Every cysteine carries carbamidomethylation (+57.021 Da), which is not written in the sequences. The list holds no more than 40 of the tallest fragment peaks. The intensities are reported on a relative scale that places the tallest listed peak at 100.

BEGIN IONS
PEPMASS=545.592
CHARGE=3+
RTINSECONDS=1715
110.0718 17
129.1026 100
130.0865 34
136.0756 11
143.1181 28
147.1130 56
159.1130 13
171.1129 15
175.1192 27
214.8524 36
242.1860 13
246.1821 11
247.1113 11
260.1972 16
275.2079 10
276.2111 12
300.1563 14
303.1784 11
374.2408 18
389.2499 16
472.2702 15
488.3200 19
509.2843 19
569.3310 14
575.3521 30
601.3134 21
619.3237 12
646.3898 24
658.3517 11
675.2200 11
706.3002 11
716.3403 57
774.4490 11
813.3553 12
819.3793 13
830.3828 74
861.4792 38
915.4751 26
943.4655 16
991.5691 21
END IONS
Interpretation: M(ox)M(ox)ENHVSQASVTIR
Assignment confidence: 0.99
Modifications: oxidation on M1 and oxidation on M2 | Elemental formula: C65H111N21O24S2 | Share of listed intensity explained: 21% | Bond coverage: 8 of 13 | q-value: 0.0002 | Protein's organism: Homo sapiens | Observed mass: 1633.754 Da
Fragment assignments: 110.0718 is immonium H, 175.1192 is y1+, 389.2499 is y3+, 488.3200 is y4+, 575.3521 is y5+, 646.3898 is y6+, 675.2200 is b5+, 774.4490 is y7+, 861.4792 is y8+

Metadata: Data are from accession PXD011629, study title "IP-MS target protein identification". Monoclonal antibodies were used to immunoprecipitate their target proteins from cell culture extracts, maize or zebrafish tissue lysates. The specific bands, identified by comparison with a negative antibody control on SDS-PAGE and Western blot, were excised and analysed by LC-MS/MS to identify the antigen. The sample: material: SDS-PAGE gel band of immunoprecipitate; treatment: immunoprecipitation with monoclonal antibody; extract: antibody pull-down, in-gel digest. Digestion of the proteins employed trypsin. The method of fragmentation was HCD.